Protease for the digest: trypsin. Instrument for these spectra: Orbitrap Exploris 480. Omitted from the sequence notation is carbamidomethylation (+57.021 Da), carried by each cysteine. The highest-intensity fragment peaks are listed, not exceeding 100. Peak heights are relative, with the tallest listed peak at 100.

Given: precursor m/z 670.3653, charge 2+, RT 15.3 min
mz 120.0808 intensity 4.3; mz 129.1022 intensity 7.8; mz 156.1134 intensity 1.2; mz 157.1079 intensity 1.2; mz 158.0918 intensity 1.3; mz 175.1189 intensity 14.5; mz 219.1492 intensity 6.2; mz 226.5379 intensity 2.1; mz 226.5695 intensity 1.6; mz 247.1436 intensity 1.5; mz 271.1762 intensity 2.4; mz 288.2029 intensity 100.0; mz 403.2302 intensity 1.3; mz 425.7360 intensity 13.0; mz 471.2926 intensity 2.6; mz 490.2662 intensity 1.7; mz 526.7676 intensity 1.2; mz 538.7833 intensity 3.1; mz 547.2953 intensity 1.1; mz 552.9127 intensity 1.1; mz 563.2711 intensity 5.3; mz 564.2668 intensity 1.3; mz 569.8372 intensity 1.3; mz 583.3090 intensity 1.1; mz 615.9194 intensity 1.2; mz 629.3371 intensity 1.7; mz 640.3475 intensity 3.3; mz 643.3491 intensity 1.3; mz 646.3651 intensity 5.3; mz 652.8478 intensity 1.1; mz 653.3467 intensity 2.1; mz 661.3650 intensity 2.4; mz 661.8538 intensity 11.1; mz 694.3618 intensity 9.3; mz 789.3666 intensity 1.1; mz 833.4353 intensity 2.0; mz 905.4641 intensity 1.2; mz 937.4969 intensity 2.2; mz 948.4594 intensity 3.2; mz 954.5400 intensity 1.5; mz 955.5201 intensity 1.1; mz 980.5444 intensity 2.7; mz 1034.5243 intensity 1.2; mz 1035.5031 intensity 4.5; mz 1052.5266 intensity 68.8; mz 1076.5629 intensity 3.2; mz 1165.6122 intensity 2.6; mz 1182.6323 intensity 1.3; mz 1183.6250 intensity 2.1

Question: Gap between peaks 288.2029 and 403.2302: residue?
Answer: The peaks are 115.0273 apart, matching aspartate (D) with residue mass 115.0269.

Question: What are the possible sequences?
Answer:
- FVKDRPGHDLR 0.99

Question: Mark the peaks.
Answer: y1 175.1189, y2 288.2029, y3 403.2302, y6 694.3618, y7^2 425.7360, y9^2 547.2953, b2 247.1436, b4 490.2662, b5 646.3651, b8 937.4969, b9 1052.5266, b9^2 526.7676, b10 1165.6122, b10^2 583.3090, y1-18 157.1079, y1-17 158.0918, y2-17 271.1762, y7-17 833.4353, y8-17 948.4594, y9-17 1076.5629, y9-17^2 538.7833, b5-17 629.3371, b9-18 1034.5243, b9-17 1035.5031, a2 219.1492, parent-18^2 661.3650, parent-17^2 661.8538, Imm-F 120.0808